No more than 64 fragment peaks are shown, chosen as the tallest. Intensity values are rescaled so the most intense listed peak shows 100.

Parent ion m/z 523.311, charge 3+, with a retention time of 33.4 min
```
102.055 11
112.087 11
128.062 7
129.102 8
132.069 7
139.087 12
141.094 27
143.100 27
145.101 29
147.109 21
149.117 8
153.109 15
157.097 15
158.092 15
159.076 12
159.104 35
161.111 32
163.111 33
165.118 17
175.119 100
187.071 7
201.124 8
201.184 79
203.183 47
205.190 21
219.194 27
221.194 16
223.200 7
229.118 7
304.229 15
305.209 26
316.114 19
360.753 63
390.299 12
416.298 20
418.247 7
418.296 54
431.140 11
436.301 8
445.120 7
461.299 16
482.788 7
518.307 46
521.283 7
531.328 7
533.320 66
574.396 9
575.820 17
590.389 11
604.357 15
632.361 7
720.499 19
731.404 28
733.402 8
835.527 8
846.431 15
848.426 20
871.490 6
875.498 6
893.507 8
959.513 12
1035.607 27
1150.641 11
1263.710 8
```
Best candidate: [iTRAQ8plex]-LN[Deamidated]AEDIK[iTRAQ8plex]R [high]
Formula: C54[13C]14H118N18[15N]2O21
Share of listed intensity explained: 45%
Backbone bonds with an ion: 6 of 7
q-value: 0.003
Precursor neutral mass: 1566.911 Da
Fragment assignments: immonium E 102.055, immonium R-NH3 112.087, y1-NH3 158.092, y1 175.119, tag ion 305.209, int N[Deamidated]AE 316.114, y3 2+ 360.753, a1 390.299, b1 418.296, int N[Deamidated]AED 431.140, y5 2+ 482.788, y6 2+ 518.307, b2 533.320, y7 2+ 575.820, y2-NH3 590.389, b3 604.357, y3 720.499, b4 733.402, y4 835.527, b5 848.426, y6 1035.607, y7 1150.641

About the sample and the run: Organism(s): Rattus rattus. Sample conditions: material: INS-1E insulinoma cells; strain: INS-1E. The digestion used trypsin. These are HCD spectra acquired on LTQ Orbitrap Velos.